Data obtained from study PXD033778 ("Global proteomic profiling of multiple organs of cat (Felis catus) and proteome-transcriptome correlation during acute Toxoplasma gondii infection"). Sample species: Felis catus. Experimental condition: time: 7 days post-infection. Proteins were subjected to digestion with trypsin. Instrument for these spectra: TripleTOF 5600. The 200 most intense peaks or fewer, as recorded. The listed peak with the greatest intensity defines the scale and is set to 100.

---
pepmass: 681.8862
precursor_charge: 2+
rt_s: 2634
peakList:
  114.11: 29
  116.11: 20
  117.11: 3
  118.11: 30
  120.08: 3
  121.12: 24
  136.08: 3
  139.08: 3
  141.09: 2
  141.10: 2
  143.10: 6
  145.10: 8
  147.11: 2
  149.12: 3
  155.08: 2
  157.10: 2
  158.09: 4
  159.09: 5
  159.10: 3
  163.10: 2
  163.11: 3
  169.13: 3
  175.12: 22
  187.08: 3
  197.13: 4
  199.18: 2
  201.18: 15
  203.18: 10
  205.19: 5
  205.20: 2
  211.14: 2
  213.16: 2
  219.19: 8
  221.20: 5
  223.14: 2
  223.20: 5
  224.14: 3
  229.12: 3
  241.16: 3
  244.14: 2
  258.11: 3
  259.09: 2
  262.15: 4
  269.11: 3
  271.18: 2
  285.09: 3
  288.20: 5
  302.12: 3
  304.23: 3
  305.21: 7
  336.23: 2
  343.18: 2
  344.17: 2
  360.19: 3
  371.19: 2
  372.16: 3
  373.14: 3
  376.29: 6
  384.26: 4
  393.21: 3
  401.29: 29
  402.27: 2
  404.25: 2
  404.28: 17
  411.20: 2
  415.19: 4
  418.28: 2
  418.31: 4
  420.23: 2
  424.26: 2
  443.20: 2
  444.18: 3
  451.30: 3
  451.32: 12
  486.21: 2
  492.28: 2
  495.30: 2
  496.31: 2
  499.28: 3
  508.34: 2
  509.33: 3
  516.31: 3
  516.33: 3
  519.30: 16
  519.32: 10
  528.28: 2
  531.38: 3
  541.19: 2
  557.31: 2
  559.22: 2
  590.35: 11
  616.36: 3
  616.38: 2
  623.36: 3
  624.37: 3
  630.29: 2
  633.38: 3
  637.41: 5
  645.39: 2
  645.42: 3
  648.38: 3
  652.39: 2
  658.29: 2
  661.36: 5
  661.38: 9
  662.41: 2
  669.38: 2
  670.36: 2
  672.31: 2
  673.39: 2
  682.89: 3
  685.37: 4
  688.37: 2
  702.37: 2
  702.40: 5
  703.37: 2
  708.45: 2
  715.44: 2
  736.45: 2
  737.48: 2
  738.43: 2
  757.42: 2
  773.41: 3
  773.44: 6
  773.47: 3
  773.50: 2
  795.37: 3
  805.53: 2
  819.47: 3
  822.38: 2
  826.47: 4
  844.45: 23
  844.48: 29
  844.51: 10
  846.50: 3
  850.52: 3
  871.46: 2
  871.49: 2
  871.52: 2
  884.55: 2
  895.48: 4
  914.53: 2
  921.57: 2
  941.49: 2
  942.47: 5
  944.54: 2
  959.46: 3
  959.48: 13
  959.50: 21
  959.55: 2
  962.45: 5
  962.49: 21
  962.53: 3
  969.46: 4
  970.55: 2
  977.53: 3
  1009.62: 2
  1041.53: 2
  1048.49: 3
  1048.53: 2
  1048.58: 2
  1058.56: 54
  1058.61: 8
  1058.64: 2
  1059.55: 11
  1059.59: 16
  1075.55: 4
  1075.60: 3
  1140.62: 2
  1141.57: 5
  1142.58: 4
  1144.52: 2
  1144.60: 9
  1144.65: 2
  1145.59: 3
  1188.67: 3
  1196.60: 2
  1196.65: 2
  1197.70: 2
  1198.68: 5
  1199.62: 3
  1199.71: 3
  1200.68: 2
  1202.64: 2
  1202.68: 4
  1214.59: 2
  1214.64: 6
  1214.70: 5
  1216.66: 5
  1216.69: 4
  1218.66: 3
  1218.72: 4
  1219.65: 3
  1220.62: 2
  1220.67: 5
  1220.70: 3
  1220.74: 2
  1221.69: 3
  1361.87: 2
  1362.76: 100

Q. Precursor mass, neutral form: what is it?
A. 1361.758 Da, found by subtracting 1.00728 from the m/z and multiplying the difference by 2.

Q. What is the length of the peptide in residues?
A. The peptide has 9 residues.

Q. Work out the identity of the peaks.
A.
175.12  y1
288.20  y2
401.29  y3
516.31  y4
702.40  y5
773.44  y6
844.48  y7
959.50  y8
404.28  b1
519.30  b2
590.35  b3
661.38  b4
962.49  b6
1188.67  b8
271.18  y2-NH3
384.26  y3-NH3
685.37  y5-NH3
826.47  y7-H2O
941.49  y8-H2O
942.47  y8-NH3
376.29  a1
673.39  p-NH3^2
1362.76  p
528.28  WDLL internal
159.09  immonium W
114.11  reporter ion
116.11  reporter ion
117.11  reporter ion
118.11  reporter ion
121.12  reporter ion

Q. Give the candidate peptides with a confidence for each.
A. [+304.2054]-VDAAWDLLR - 0.99

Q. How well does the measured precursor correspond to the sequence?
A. Theoretical m/z 681.8878; mass error -2.3 ppm.

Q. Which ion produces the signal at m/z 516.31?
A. m/z 516.31 represents y4, namely the last 4 residues (DLLR), charge 1+.

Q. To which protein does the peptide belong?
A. Laminin subunit alpha 2 (LAMA2, A0ABI7XR20), residues 1846 to 1854.

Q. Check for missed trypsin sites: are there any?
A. It has none.